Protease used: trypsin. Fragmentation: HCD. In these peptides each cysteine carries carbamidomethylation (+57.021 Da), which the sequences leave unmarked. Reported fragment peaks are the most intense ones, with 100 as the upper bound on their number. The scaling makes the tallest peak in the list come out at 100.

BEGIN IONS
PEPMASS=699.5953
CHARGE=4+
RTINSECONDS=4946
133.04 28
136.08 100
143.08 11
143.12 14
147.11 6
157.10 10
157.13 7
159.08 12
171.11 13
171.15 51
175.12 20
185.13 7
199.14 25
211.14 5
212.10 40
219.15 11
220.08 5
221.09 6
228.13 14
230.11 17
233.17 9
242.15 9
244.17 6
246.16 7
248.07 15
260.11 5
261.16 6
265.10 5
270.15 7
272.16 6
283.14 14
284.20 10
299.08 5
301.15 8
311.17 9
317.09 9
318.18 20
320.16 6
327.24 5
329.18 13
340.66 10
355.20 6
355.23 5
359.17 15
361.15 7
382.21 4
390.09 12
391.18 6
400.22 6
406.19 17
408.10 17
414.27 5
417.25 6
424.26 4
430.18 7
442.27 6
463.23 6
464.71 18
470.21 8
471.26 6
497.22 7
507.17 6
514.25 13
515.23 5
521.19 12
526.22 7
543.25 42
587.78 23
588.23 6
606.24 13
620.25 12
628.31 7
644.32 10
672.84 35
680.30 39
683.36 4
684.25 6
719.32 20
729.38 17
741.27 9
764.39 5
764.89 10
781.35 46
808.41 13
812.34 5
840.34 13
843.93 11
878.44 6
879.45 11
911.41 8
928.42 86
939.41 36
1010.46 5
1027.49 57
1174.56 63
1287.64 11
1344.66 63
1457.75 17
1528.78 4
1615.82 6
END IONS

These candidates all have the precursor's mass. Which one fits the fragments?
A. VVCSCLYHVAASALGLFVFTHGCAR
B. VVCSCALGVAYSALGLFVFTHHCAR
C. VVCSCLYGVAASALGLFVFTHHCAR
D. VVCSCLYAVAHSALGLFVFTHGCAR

C

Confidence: very high
Labelled peaks: {"y1": 175.12, "y2": 246.16, "y3": 406.19, "y4": 543.25, "y5": 680.30, "y5 2+": 340.66, "y6": 781.35, "y6 2+": 391.18, "y7": 928.42, "y7 2+": 464.71, "y8": 1027.49, "y8 2+": 514.25, "y9": 1174.56, "y9 2+": 587.78, "y10": 1287.64, "y10 2+": 644.32, "y11": 1344.66, "y11 2+": 672.84, "y12": 1457.75, "y12 2+": 729.38, "y13": 1528.78, "y13 2+": 764.89, "y14": 1615.82, "y14 2+": 808.41, "y15 2+": 843.93, "y16 2+": 879.45, "b2": 199.14, "b3": 359.17, "b5": 606.24, "b6": 719.32, "b8": 939.41, "y4-NH3": 526.22, "y8-NH3": 1010.46, "b5-H2O": 588.23, "a2": 171.15, "a8": 911.41, "internal-AA": 143.08, "internal-VA-CO": 143.12, "internal-GV": 157.10, "internal-AL-CO": 157.13, "internal-AS": 159.08, "internal-VA": 171.11, "internal-AL": 185.13, "internal-AAS-H2O": 212.10, "internal-CS-CO": 220.08, "internal-YG": 221.09, "internal-GVA": 228.13, "internal-AAS": 230.11, "internal-LF-CO": 233.17, "internal-VAA": 242.15, "internal-CS": 248.07, "internal-VC": 260.11, "internal-LF": 261.16, "internal-SAL": 272.16, "internal-LGL": 284.20, "internal-AASA": 301.15, "internal-GLF": 318.18, "internal-YGV": 320.16, "internal-VAAS": 329.18, "internal-ALGL": 355.23, "internal-SCL": 361.15, "internal-CSC-H2O": 390.09, "internal-CSC": 408.10, "internal-GLFV": 417.25, "internal-VCSC": 507.17, "internal-CSCL": 521.19, "imm(C(cam))": 133.04, "imm(Y)": 136.08}